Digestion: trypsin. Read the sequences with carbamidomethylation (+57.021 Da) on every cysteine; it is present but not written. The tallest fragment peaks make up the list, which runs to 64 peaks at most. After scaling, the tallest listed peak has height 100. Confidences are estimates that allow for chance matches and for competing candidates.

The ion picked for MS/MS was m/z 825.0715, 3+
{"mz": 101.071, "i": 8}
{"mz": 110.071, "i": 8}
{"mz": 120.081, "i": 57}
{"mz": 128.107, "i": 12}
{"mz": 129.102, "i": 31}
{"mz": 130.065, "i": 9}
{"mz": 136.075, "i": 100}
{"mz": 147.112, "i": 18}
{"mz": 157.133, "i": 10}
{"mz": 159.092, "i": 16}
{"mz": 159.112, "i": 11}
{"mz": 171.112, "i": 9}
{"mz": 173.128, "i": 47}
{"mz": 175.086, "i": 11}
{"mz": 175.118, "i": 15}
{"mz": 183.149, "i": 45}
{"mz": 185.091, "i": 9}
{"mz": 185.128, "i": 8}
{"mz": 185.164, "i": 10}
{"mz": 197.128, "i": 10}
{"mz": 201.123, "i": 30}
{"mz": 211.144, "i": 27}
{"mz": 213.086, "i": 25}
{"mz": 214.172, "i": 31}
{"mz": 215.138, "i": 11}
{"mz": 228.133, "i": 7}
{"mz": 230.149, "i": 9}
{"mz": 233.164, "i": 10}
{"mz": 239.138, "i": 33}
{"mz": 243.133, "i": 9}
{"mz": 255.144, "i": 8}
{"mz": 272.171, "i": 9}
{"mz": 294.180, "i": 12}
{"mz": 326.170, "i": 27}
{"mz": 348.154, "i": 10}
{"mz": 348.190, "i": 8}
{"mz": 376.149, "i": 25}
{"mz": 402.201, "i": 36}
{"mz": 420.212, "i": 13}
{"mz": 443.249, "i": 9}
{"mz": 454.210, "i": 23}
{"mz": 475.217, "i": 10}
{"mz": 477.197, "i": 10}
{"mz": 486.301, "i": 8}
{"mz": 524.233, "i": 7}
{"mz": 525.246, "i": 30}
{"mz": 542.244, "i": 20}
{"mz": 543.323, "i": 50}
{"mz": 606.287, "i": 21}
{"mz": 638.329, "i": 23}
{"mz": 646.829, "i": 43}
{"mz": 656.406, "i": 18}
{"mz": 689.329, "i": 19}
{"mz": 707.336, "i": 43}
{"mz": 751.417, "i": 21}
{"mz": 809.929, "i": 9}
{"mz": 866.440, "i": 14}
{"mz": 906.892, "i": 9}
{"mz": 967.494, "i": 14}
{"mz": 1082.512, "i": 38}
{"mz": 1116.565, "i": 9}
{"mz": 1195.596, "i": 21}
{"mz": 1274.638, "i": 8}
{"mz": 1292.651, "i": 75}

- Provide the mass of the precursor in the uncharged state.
  From (m/z − 1.00728) × 3 we get 2472.193 Da.

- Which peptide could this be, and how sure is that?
  QTYWQPDYVPLDTDLLACFK (strong, 90%)

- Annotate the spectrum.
  136.075	Imm-Y
1292.651	y11
120.081	Imm-F
183.149	PL-CO internal
646.829	y11(2+)
1082.512	y9
129.102	y1-H2O
525.246	y4
211.144	PL internal
326.170	PLD internal
376.149	b3-NH3
213.086	b2-NH3
454.210	y3
638.329	y5
751.417	y6
1195.596	y10
542.244	PLDTD internal
147.112	y1
159.092	Imm-W
866.440	y7
967.494	y8
294.180	y2
197.128	VP internal
475.217	PDYV internal
157.133	LA-CO internal
443.249	TDLL internal
1274.638	y11-H2O
185.128	LA internal
101.071	a1

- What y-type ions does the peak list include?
  y1, y2, y3, y4, y5, y6, y7, y8, y9, y10 and y11.

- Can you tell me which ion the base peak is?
  Peak m/z 136.075 -> Imm-Y: the immonium ion of tyrosine.

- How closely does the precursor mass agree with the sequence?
  Referenced to the computed m/z of 825.0630, the error is +10.3 ppm.

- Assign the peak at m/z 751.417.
  You are looking at y6 at m/z 751.417, which corresponds to the last 6 residues (LLACFK), charge 1+.